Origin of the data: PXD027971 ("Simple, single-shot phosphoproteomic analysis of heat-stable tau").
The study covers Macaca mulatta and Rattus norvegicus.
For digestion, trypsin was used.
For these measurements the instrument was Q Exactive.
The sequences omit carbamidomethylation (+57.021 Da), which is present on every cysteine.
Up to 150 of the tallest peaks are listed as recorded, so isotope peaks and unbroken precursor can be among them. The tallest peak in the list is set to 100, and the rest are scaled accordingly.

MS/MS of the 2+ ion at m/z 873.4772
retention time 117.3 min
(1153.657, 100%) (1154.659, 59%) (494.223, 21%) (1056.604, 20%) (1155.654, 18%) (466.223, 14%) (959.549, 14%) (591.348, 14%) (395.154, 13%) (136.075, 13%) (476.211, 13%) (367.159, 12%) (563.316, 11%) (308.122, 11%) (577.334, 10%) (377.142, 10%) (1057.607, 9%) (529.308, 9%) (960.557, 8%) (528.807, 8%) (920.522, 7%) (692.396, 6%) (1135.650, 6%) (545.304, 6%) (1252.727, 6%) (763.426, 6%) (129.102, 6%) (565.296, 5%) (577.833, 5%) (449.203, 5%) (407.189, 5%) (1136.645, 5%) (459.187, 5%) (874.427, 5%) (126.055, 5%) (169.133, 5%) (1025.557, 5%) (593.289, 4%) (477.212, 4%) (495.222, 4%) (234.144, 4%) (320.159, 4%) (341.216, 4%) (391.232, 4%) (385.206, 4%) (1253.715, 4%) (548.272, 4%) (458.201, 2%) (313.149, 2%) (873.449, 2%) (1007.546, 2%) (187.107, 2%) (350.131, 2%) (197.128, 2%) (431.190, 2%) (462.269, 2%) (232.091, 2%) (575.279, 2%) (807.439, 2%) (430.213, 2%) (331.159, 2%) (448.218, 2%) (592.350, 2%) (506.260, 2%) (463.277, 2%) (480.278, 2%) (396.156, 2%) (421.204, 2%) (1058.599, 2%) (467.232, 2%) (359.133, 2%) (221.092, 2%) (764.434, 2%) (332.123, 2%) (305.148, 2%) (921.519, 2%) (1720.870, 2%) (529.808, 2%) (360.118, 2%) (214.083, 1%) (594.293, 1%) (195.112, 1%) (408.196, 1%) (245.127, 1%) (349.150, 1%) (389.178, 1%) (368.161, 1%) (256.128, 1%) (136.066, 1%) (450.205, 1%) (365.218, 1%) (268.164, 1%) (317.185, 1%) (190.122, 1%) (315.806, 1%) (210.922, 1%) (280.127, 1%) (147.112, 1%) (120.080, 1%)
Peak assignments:
ion	m/z
y1 +K	147.112
y2 +S	234.144
y5 +PFI	591.348
y6 +T	692.396
y7 +A	763.426
y9 +PV	959.549
y9^2	480.278
y10 +P	1056.604
y10^2	528.807
y11 +P	1153.657
y11^2	577.334
y12 +V	1252.727
b2 +VS	187.107
b4 +SG	331.159
b5 +Y	494.223
b6 +V	593.289
y1-H2O	129.102
y11-H2O	1135.650
b3-H2O	256.128
b4-H2O	313.149
b5-H2O	476.211
b6-H2O	575.279
a6	565.296
internal VP-CO	169.133
internal PP	195.112
internal VP	197.128
internal SSG-H2O	214.083
internal GY	221.092
internal SSG	232.091
internal PF	245.127
internal PVA	268.164
internal SGY	308.122
internal GYV	320.159
internal PPVA	365.218
internal VPPP	391.232
internal SSGY	395.154
internal SGYV	407.189
internal PPPVA	462.269
internal PPPVAT	563.316
F immonium	120.080
Y immonium	136.075
internal SSGY iso1	396.156
internal SGYV iso1	408.196
b5-H2O iso1	477.212
b5 iso1	495.222
y10^2 iso1	529.308
y10^2 iso2	529.808
y11^2 iso1	577.833
y5 iso1	592.350
b6 iso1	594.293
y7 iso1	764.434
y9 iso1	960.557
y10 iso1	1057.607
y11-H2O iso1	1136.645
y11 iso1	1154.659
y11 iso2	1155.654
Putative peptide: VSSGYVPPPVATPFISK (confident)
Calculated mass: 1744.9400 Da; Residues the ladder does not order: V1-S2, S3-G4, P9-V10, P13-I15